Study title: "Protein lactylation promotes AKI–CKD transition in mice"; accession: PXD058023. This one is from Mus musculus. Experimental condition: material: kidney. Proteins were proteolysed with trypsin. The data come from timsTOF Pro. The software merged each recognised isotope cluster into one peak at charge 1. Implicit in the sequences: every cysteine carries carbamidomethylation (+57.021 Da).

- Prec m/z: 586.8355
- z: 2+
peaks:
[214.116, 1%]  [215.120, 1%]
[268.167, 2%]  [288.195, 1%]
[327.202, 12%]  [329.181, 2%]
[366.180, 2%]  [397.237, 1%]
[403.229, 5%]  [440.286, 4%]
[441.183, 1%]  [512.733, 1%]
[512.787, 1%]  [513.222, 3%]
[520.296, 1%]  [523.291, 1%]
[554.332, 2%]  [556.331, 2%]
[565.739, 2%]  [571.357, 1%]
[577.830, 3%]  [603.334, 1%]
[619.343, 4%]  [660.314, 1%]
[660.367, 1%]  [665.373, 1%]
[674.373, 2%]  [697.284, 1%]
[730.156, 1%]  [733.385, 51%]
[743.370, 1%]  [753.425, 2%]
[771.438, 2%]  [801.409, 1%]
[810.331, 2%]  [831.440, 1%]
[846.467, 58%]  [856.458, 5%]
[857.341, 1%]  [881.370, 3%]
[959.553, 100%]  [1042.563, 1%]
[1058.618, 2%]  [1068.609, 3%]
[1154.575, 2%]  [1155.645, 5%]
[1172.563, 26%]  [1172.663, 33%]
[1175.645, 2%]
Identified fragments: no ion series assigned
Matches: no peptide assigned
Precursor neutral mass: 1171.656 Da